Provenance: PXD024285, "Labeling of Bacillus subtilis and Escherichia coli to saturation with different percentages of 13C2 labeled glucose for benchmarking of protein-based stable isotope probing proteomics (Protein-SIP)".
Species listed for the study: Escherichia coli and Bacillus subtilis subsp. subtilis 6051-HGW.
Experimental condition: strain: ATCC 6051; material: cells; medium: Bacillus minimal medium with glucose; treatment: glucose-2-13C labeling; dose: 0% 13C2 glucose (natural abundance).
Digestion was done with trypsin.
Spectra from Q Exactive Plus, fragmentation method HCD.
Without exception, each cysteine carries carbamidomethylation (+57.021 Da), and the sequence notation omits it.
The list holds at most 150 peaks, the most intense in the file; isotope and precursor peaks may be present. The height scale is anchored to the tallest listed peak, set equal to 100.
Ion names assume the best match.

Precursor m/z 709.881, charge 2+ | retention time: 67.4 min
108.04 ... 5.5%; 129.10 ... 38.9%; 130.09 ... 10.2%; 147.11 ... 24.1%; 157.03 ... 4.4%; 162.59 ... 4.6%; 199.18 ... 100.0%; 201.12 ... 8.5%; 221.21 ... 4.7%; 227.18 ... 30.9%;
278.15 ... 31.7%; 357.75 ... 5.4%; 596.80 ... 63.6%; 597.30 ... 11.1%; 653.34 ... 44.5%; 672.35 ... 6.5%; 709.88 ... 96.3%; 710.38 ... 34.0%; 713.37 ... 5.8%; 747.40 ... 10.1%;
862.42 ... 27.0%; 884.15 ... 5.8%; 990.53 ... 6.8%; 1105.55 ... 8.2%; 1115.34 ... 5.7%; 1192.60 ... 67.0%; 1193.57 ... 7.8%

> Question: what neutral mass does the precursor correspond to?
That works out to 1417.747 Da: (m/z − 1.00728) × 2.

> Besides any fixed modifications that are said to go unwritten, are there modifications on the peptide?
Negative.

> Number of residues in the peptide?
Number of residues: 12.

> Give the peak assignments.
y1-H2O	129.10
y1-NH3	130.09
y1	147.11
a2	199.18
int IS	201.12
b2	227.18
y2	278.15
y10^2	596.80
y10^2 iso1	597.30
y11^2	653.34
b6	672.35
precursor^2	709.88
precursor^2 iso1	710.38
y6	747.40
y7	862.42
y8	990.53
y9	1105.55
y10	1192.60

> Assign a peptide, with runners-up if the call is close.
{"IISDKDLNEIMK": 0.99}

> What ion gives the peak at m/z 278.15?
The ion observed at m/z 278.15 is y2. It represents the last 2 residues (MK), charge 1+.

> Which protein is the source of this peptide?
Uncharacterized protein YjcS (yjcS, O31641, Bacillus subtilis), residues 22 to 33.

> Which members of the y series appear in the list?
y1, y2, y6, y7, y8, y9, y10 and y11.

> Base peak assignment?
At m/z 199.18: a2, corresponding to the first 2 residues (II), charge 1+, minus CO.